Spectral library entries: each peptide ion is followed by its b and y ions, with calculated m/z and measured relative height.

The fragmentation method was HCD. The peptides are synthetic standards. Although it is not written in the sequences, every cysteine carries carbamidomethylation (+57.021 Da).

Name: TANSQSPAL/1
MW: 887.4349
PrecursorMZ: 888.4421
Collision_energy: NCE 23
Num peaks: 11
287.135 2 b3
300.192 17 y3
374.167 8 b4
387.224 36 y4
502.226 21 b5
515.282 6 y5
589.258 100 b6
602.314 9 y6
686.310 3 b7
716.357 10 y7
757.348 20 b8

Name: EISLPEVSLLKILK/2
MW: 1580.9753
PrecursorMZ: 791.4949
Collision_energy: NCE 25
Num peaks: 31
147.113 3 y1
243.134 13 b2
260.197 4 y2
330.166 25 b3
373.281 3 y3
443.250 8 b4
501.376 3 y4
521.847 1 y9 2+
540.303 1 b5
570.374 40 y10 2+
614.460 2 y5
626.916 12 y11 2+
661.900 1 b12 2+
669.345 1 b6
670.432 28 y12 2+
718.442 1 b13 2+
726.974 3 y13 2+
727.544 2 y6
768.414 1 b7
814.576 9 y7
855.446 1 b8
913.644 4 y8
968.530 1 b9
1042.687 4 y9
1081.614 1 b10
1139.740 100 y10
1209.709 1 b11
1252.824 3 y11
1322.793 2 b12
1339.856 12 y12
1435.877 2 b13

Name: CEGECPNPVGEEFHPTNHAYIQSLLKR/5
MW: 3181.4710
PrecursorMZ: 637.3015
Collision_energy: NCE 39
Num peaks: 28
175.119 83 y1
290.081 88 b2
303.214 13 y2
347.102 100 b3
372.740 4 y6 2+
416.298 21 y3
429.282 4 y7 2+
476.145 75 b4
529.382 13 y4
614.862 12 y10 2+
616.414 61 y5
636.175 56 b5
671.883 8 y11 2+
714.036 7 y18 3+
722.407 7 y12 2+
744.473 75 y6
770.933 60 y13 2+
839.463 11 y14 2+
847.271 18 b7
857.557 55 y7
1020.620 76 y8
1070.550 13 y18 2+
1091.657 38 y9
1120.085 5 y19 2+
1228.716 11 y10
1342.759 5 y11
1443.807 5 y12
1540.859 34 y13

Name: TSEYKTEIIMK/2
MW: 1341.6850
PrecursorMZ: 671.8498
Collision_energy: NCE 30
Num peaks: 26
147.113 67 y1
189.087 35 b2
278.153 100 y2
318.130 35 b3
391.237 23 y3
420.193 1 b7 2+
431.757 5 y7 2+
476.735 2 b8 2+
481.193 11 b4
504.321 12 y4
513.289 18 y8 2+
533.277 2 b9 2+
577.810 15 y9 2+
609.288 8 b5
621.326 27 y10 2+
633.364 10 y5
710.336 8 b6
734.412 55 y6
839.378 23 b7
862.507 40 y7
952.462 44 b8
1025.570 39 y8
1065.546 26 b9
1154.613 17 y9
1196.587 2 b10
1241.645 2 y10

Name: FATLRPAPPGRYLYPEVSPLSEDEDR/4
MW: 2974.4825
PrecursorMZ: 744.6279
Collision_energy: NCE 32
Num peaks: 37
175.119 22 y1
219.113 8 b2
290.146 11 y2
320.160 2 b3
343.703 1 b6 2+
375.649 1 y6 2+
379.221 2 b7 2+
419.188 14 y3
427.748 3 b8 2+
432.191 1 y7 2+
480.717 68 y8 2+
524.233 14 y9 2+
534.215 15 y4
535.296 4 b14 3+
582.835 2 b11 2+
589.346 6 b5
610.661 1 b16 3+
663.258 17 y5
664.367 1 b12 2+
672.695 2 b18 3+
686.815 1 y12 2+
720.909 11 b13 2+
750.290 88 y6
757.436 9 b7
802.441 51 b14 2+
863.374 29 y7
886.117 1 y23 3+
915.489 100 b16 2+
919.800 6 y24 3+
943.479 3 y25 3+
951.541 13 b9
960.427 61 y8
965.023 27 b17 2+
1008.539 39 b18 2+
1047.459 18 y9
1061.508 3 y18 2+
1146.527 4 y10

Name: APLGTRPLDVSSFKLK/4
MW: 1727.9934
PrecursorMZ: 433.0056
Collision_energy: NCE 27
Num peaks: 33
147.113 14 y1
169.097 35 b2
260.197 15 y2
268.184 3 y4 2+
282.181 4 b3
311.700 11 y5 2+
346.206 3 y9 3+
355.216 25 y6 2+
378.557 1 y10 3+
388.292 15 y3
403.748 2 b8 2+
404.750 21 y7 2+
461.261 20 b9 2+
462.263 3 y8 2+
464.273 2 y12 3+
483.280 66 y13 3+
510.795 5 b10 2+
520.975 77 y14 3+
535.360 26 y4
553.326 65 y15 3+
567.332 4 y10 2+
597.828 1 b12 2+
622.392 45 y5
645.382 2 y11 2+
695.906 12 y12 2+
709.424 57 y6
724.417 100 y13 2+
735.409 1 b14 2+
780.959 24 y14 2+
808.493 6 y7
921.515 5 b9
923.520 5 y8
1133.656 2 y10

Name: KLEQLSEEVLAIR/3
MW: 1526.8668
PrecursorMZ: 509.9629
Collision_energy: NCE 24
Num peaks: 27
175.119 7 y1
236.666 13 y4 2+
242.186 2 b2
250.147 1 b4 2+
286.200 6 y5 2+
288.203 16 y2
306.689 1 b5 2+
350.205 5 b6 2+
359.240 61 y3
371.229 3 b3
414.727 2 b7 2+
458.759 1 y8 2+
472.324 100 y4
479.248 15 b8 2+
499.287 12 b4
528.782 7 b9 2+
571.393 37 y5
585.324 2 b10 2+
612.372 23 b5
620.843 1 b11 2+
699.404 11 b6
700.435 26 y6
828.446 21 b7
829.478 20 y7
916.510 5 y8
957.489 56 b8
1056.557 23 b9